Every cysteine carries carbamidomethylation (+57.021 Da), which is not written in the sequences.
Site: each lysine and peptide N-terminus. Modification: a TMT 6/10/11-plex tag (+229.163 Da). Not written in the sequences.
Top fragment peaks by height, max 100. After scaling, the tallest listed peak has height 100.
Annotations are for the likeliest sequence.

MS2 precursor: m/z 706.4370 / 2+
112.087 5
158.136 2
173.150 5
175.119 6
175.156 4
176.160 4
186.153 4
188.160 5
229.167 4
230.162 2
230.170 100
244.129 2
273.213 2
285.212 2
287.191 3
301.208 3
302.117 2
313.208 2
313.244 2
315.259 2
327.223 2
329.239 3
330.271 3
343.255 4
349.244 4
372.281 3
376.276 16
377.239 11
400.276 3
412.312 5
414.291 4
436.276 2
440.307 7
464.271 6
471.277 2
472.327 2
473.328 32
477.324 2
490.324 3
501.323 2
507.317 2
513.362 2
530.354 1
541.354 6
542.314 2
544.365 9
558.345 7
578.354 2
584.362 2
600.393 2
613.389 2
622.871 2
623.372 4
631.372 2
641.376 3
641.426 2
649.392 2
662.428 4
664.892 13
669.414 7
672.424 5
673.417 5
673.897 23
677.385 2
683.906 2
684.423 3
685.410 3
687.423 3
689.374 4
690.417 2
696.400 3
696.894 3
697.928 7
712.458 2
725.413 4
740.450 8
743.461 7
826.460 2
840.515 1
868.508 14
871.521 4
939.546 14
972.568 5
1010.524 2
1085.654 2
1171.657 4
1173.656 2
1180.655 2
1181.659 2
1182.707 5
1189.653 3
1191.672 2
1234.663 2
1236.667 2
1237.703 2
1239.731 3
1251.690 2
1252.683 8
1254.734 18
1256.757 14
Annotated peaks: 376.28: y1 +K, 473.33: y2 +P, 544.37: y3 +A, 672.42: y4 +Q, 743.46: y5 +A, 871.52: y6 +Q, 972.57: y7 +T, 1085.65: y8 +L, 327.22: b1 +P, 440.31: b2 +L, 541.35: b3 +T, 669.41: b4 +Q, 740.45: b5 +A, 868.51: b6 +Q, 939.55: b7 +A, 412.31: a2, 513.36: a3, 641.43: a4, 712.46: a5, 840.52: a6, 697.93: prec-17^2, 230.17: whole tag
Best candidate: PLTQAQAPK
Chance of being right: 99%
Calculated monoisotopic mass: 1410.8600 Da; Mass error: -0.4 ppm; Cleavages seen: 8 of 8; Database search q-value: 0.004; Organism: Synechococcus elongatus; Precursor neutral mass: 1410.859 Da

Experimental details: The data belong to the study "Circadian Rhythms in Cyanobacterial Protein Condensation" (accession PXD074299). organism=Synechococcus elongatus PCC 7942 = FACHB-805. The proteins had been digested by trypsin. Spectra were recorded on Orbitrap Fusion Lumos using HCD fragmentation.